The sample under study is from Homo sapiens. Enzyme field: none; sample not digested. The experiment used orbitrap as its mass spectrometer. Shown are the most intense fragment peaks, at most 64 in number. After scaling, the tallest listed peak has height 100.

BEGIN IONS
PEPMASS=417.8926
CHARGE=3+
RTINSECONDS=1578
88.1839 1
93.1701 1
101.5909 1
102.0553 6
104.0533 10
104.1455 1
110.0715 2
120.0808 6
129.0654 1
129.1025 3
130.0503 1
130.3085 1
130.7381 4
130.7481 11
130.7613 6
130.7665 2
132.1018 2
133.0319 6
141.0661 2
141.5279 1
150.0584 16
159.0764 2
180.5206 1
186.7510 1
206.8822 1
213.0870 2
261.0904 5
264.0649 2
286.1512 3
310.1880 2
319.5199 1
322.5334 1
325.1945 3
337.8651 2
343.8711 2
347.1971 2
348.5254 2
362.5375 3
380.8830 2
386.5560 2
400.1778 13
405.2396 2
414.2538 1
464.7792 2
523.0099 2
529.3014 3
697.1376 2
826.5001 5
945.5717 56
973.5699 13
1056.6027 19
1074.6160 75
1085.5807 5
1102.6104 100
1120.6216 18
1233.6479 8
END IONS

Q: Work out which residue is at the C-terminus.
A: Methionine, i.e. M.

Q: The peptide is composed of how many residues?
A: Length: 9 residues.

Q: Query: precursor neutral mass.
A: The expression (m/z − 1.00728) × 3 evaluates to 1250.656 Da.

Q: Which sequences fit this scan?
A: REKKRQFEM
Confidence: 99%

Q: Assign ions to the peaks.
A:
1102.6104: b8
1074.6160: a8
945.5717: a7
150.0584: y1
973.5699: b7
104.0533: imm M
120.0808: imm F
102.0553: imm E
1085.5807: b8-NH3
826.5001: b6
261.0904: y2-H2O
286.1512: b2
405.2396: b6-NH3^2

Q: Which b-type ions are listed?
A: b2, b6, b7 and b8.